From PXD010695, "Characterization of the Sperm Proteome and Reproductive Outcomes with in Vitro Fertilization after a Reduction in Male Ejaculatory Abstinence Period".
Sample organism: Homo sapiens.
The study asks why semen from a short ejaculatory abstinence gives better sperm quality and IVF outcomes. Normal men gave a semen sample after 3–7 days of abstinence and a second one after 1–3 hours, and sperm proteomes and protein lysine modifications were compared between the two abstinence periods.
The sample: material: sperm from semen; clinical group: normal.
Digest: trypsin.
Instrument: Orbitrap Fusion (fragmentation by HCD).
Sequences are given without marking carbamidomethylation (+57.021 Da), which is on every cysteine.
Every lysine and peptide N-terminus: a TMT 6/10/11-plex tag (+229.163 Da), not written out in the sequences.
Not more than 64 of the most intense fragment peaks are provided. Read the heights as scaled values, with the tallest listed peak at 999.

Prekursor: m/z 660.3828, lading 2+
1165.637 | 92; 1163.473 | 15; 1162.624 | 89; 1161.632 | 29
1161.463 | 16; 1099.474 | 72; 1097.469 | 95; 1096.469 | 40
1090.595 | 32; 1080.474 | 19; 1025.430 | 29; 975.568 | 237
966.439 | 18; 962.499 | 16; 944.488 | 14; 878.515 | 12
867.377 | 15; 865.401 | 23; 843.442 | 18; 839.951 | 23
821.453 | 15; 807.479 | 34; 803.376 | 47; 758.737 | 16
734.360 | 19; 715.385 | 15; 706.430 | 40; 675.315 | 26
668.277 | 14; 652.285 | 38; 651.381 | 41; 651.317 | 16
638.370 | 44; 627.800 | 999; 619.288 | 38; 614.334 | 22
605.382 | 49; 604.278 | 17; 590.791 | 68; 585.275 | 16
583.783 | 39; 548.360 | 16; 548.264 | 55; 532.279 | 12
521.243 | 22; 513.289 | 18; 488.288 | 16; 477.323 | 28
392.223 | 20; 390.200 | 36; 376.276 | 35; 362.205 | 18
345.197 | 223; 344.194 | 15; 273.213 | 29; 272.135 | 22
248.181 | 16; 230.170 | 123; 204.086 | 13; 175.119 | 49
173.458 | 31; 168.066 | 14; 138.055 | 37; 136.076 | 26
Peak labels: 376.276 = y1 +K, 477.323 = y2 +T, 548.360 = y3 +A, 605.382 = y4 +G, 706.430 = y5 +T, 807.479 = y6 +T, 878.515 = y7 +A, 975.568 = y8 +P, 488.288 = y8++, 345.197 = b1 +D, 513.289 = b3 +PA, 614.334 = b4 +T, 715.385 = b5 +T, 843.442 = b7 +GA, 944.488 = b8 +T, 651.381 = precursor-H2O++, 230.170 = cleaved tag
Top hit: DPATTGATK, confident, 99%
PTMs: only the fixed ones | Chemical formula: C51[13C]8H100N12[15N]2O19 | Explained intensity: 28% | Organism: Homo sapiens | Precursor neutral mass: 1318.751 Da | Order not shown by the fragments: none